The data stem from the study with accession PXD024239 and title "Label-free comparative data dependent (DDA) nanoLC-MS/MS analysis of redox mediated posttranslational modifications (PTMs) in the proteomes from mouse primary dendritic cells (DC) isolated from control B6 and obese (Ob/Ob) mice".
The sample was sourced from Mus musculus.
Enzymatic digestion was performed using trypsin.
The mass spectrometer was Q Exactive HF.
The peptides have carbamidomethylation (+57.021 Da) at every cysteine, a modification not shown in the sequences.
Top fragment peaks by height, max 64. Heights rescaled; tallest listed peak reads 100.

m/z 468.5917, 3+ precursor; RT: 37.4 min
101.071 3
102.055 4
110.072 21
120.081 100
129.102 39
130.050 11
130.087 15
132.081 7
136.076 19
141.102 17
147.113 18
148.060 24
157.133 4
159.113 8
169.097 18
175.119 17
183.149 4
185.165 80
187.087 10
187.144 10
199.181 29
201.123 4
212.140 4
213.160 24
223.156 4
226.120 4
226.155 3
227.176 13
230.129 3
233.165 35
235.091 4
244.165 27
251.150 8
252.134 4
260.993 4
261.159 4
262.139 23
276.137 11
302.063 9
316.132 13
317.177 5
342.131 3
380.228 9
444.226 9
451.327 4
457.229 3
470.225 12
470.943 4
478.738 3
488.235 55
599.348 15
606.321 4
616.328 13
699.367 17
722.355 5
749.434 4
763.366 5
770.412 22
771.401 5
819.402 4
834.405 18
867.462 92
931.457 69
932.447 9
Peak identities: {"147.113": "y1", "262.139": "y2", "488.235": "y4", "616.328": "y5", "763.366": "y6", "834.405": "y7", "931.457": "y8", "213.160": "b2", "129.102": "y1-H2O", "130.087": "y1-NH3", "187.087": "y3-H2O++", "470.225": "y4-H2O", "699.367": "y6-CH4SO", "867.462": "y8-CH4SO", "457.229": "y8-H2O++", "185.165": "a2", "141.102": "internal PA-CO", "169.097": "internal PA", "199.181": "internal LL-CO", "226.155": "internal KP", "227.176": "internal LL", "233.165": "internal LF-CO", "261.159": "internal LF", "276.137": "internal M[Oxidation]K", "316.132": "internal PAM[Oxidation]", "342.131": "internal PED", "444.226": "internal PAM[Oxidation]K", "102.055": "imm(E)", "120.081": "imm(F)"}
Candidates:
1. VLLFPAM[Oxidation]KPEDK [secure]
Modifications: oxidation on M7 | Calculated mass: 1402.7530 Da | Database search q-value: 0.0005 | Source protein: Lysine--tRNA ligase (Kars1, Q99MN1) | Protein positions: 565-576 | Protein's organism: Mus musculus | Order not fixed by the main ion series: V1-L2, L3-F4, P9-E10